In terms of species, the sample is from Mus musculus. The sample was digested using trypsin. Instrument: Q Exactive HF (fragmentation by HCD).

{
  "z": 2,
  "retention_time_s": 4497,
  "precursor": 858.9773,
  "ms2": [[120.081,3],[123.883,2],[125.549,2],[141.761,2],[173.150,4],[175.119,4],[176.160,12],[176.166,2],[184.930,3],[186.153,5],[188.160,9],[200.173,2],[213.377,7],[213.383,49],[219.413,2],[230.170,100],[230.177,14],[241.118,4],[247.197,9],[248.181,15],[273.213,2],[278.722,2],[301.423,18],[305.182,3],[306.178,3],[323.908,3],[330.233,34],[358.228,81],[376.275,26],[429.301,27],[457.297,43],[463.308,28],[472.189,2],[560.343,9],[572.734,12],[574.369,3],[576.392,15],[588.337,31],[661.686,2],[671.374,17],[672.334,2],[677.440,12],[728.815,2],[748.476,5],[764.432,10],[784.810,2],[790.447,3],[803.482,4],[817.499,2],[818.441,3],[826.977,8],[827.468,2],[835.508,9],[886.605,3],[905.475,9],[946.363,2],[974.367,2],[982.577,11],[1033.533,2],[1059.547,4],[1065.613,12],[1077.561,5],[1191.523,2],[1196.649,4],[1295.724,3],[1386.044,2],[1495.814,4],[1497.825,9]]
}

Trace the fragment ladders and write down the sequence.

Taking the precursor at m/z 858.9773 with its charge of 2+, we get a neutral mass of 1715.940 Da.

y ions, from the C-terminus, starting at water plus a proton (19.018):
y1 376.275: +357.257 = K(+229.16)
y2 463.308: +87.033 = S
y3 576.392: +113.084 = L/I
y4 677.440: +101.048 = T
y5 748.476: +71.036 = A
y6 835.508: +87.032 = S
y7 982.577: +147.069 = F
Mass difference, last y ion to MH+: 734.37 = a gap, not read here

In the b series, reading runs from the N-terminus and begins at a proton (1.007):
b1 358.228: +357.221 = Q with the terminal +229.16
b2 457.297: +99.069 = V
b3 588.337: +131.040 = M

Across the two ladders, b 588.337 to the complement of y 982.577: 147.04 = M(+15.99)

Matched peptide: (tmt)-QVMM(ox)FSATLSK(tmt). Calculated mass: 1715.936 Da. The ladders do not distinguish L from I.

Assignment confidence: 98%
Peak annotations: imm. F 120.081, tag ion 230.170, a1 330.233, b1 358.228, y1 376.275, a2 429.301, b2 457.297, y2 463.308, a3 560.343, y3 576.392, b3 588.337, b4-CH4SO 671.374, y4 677.440, y5 748.476, y6-H2O 817.499, b5-CH4SO 818.441, prec-CH4SO++ 826.977, y6 835.508, b6-CH4SO 905.475, y7 982.577, y8-CH4SO 1065.613, b8-CH4SO 1077.561, y9-CH4SO 1196.649, y10-CH4SO 1295.724